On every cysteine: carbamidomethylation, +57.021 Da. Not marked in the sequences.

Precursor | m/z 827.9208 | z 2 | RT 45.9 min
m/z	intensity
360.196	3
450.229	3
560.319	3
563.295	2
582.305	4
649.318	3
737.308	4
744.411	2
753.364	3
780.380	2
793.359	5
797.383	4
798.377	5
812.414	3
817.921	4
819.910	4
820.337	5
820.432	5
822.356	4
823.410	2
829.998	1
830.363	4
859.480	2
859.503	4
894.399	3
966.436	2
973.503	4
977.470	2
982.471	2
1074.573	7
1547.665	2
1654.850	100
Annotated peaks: 360.196: y3; 560.319: y5; 563.295: b5-H2O; 797.383: b7; 894.399: b8-NH3; 973.503: y9; 982.471: b9; 1074.573: y10; 1654.850: parent
Top candidate: [Gln->pyro-Glu]-QKNNLTDNAISIGQR
Reliability: probable
Modified residues: cyclisation to pyroglutamate on the N-terminus | Calculated monoisotopic mass: 1653.8434 Da | Error: -9.9 ppm | Intensity explained: 63% | Bond coverage: 6 of 14 | Order taken from the database: Q1-L5, N8-A9, S11-I12, G13-R15

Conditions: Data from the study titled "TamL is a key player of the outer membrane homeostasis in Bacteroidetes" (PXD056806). This sample is of Flavobacterium johnsoniae origin. Sample details: medium: CYE medium. Proteins were digested with trypsin. These spectra were measured on timsTOF Pro.